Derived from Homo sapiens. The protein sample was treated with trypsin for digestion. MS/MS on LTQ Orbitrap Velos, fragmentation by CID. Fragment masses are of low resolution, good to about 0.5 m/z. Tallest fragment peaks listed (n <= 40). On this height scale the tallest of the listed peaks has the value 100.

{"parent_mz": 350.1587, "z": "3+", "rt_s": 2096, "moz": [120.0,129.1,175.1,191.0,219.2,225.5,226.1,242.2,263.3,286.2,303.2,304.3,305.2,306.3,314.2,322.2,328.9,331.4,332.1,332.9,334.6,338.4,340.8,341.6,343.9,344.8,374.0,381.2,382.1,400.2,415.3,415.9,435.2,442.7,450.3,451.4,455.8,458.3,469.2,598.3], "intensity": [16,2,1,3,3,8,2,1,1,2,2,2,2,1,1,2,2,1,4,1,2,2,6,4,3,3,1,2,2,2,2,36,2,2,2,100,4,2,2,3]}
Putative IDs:
#1 EHLAM(+15.99)M(+15.99)ER (prob. 0.65)
#2 none of these (prob. 0.35)
Fragment ions:
- y3 or b4, 451.4
- y2-18, 286.2